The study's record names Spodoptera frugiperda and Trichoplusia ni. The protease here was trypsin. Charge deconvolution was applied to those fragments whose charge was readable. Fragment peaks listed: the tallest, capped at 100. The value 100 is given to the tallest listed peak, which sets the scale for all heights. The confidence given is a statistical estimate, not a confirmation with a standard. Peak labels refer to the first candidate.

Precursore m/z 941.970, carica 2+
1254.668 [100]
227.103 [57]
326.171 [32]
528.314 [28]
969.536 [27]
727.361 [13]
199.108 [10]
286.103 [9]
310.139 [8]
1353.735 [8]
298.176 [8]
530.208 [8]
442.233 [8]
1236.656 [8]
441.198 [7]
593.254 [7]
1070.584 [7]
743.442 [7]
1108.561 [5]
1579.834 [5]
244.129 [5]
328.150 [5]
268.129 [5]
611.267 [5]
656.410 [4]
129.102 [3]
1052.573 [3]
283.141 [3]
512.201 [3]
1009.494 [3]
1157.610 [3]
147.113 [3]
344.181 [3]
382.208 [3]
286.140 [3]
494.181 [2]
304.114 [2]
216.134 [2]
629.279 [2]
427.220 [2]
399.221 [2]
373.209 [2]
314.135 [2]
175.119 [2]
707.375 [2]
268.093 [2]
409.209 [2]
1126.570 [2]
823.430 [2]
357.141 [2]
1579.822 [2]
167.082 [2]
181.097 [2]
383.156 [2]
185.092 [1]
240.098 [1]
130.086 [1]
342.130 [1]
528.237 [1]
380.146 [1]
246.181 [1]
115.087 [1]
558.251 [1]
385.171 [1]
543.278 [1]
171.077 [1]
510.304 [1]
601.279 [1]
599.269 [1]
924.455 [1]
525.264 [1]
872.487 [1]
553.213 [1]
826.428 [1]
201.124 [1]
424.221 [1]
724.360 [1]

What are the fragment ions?
147.113  y1
246.181  y2
528.314  y5
656.410  y6
743.442  y7
872.487  y8
969.536  y9
1070.584  y10
1157.610  y11
1254.668  y12
1353.735  y13
1579.834  y15
304.114  b3
530.208  b5
629.279  b6
129.102  y1-H2O
130.086  y1-NH3
1052.573  y10-H2O
1236.656  y12-H2O
286.103  b3-H2O
383.156  b4-H2O
512.201  b5-H2O
611.267  b6-H2O
601.279  a6
167.082  int PS-H2O
181.097  int TP-H2O
185.092  int PS
199.108  int TP
216.134  int SK
227.103  int PE
268.129  int STP-H2O
283.141  int PGQ
286.140  int STP
310.139  int TPE-H2O
314.135  int PES
326.171  int PEV
328.150  int TPE
382.208  int PGQV
427.220  int TPEV
442.233  int PESK
599.269  int PSTPES

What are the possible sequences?
DSTPEVPSTPESKPGQVK 0.99

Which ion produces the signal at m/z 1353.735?
For m/z 1353.735, the assignment is y13: the last 13 residues (VPSTPESKPGQVK), charge 1+.

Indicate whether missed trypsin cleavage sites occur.
Missed sites: 0.

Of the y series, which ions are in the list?
y1, y2, y5, y6, y7, y8, y9, y10, y11, y12, y13 and y15.

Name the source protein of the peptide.
SFRICE_003924 (SFRICE_003924, A0A2H1WLR3, Spodoptera frugiperda), residues 668 to 685; number of other genes with the same peptide: 1.